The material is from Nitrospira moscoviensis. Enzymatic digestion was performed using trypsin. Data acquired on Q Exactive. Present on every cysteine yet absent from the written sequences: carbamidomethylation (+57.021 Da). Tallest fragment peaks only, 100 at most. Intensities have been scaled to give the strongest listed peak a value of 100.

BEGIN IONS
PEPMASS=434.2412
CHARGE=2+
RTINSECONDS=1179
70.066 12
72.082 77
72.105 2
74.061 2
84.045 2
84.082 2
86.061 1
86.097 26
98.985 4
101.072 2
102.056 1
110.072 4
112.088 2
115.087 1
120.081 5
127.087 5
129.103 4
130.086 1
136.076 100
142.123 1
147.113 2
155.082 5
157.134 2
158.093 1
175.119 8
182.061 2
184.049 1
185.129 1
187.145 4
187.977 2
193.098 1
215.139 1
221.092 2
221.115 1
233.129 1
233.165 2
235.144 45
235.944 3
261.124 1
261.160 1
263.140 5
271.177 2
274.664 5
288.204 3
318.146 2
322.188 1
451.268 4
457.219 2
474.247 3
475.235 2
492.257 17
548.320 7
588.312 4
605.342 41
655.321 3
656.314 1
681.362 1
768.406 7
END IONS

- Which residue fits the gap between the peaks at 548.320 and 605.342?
  gap=57.022; residue=glycine (G); residue mass=57.021

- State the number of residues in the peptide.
  It has 7 residues.

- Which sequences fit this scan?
  VYGPYRL (fairly high)

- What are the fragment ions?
  70.066 [Imm-P], 72.082 [Imm-V], 86.097 [Imm-L/I], 112.088 [Imm-R-NH3], 127.087 [internal GP-CO], 136.076 [Imm-Y], 155.082 [internal GP], 193.098 [internal YG-CO], 221.092 [internal YG], 233.129 [internal PY-CO], 235.144 [a2], 261.124 [internal PY], 263.140 [b2], 271.177 [y2-NH3], 274.664 [y4++], 288.204 [y2], 318.146 [internal YGP], 451.268 [y3], 474.247 [internal GPYR], 548.320 [y4], 588.312 [y5-NH3], 605.342 [y5], 768.406 [y6]

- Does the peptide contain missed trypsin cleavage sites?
  1 altogether: after R6.

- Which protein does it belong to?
  Putative Nitrite oxidoreductase, alpha subunit (NITMOv2_4033, A0A0K2GIJ5), residues 125 to 131; the same sequence is also encoded elsewhere (other genes: 4).